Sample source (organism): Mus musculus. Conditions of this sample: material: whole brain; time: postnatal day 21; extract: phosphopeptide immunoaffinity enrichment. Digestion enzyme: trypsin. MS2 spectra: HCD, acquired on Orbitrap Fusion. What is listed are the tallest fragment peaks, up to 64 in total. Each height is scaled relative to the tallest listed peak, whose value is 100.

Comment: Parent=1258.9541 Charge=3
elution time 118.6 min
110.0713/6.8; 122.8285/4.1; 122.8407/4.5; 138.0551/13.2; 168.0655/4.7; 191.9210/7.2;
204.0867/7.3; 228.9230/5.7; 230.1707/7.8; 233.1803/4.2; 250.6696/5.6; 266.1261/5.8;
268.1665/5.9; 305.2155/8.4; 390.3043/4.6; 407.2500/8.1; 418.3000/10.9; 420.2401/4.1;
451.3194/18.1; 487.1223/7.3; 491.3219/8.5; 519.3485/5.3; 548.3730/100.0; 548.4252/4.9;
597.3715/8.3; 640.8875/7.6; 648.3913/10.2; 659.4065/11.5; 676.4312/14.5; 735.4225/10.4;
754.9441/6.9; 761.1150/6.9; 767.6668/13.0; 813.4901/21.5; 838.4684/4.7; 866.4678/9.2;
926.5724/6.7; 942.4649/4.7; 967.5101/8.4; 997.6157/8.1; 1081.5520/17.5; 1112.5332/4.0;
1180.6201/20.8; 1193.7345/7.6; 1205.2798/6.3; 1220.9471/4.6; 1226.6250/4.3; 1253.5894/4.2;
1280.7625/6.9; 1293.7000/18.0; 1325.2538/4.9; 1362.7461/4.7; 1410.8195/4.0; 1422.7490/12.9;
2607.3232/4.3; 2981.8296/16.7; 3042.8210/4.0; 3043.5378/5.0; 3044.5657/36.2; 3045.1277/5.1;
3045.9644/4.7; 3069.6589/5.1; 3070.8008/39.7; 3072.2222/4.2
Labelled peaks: {"451.3194": "y1 +K[TMTpro]", "548.3730": "y2 +P", "676.4312": "y3 +Q", "813.4901": "y4 +H", "407.2500": "y4(2+)", "926.5724": "y5 +I", "997.6157": "y6 +A", "1193.7345": "y8 +PV", "597.3715": "y8(2+)", "1280.7625": "y9 +S", "640.8875": "y9(2+)", "754.9441": "y11(2+) +VE", "418.3000": "b1 +[TMTpro]-L", "519.3485": "b2 +T", "648.3913": "b3 +E", "735.4225": "b4 +S", "866.4678": "b5 +M", "967.5101": "b6 +T", "1081.5520": "b7 +N", "1180.6201": "b8 +V", "1293.7000": "b9 +L", "1422.7490": "b10 +E", "659.4065": "y3-NH3", "390.3043": "a1", "838.4684": "a5", "266.1261": "internal-HQ", "268.1665": "internal-PVA", "110.0713": "immonium H", "305.2155": "intact tag"}
Top candidate: [TMTpro]-LTESMTNVLEGDS[Phospho]M[Oxidation]DQDVESPVAIHQPK[TMTpro]
Est. probability: 0.90
Mods: a TMTpro tag on the N-terminus, phosphorylation on S13, oxidation on M14 and a TMTpro tag on K28 | Precursor mass error: +10.0 ppm | Backbone bonds with an ion: 19 of 27 | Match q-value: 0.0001 | Protein: G protein-activated inward rectifier potassium channel 2 (Kcnj6, P48542) | Position in protein: 6-33 | Species: Mus musculus | Residues the ladder does not order: G11-D17, V18-E19, P21-V22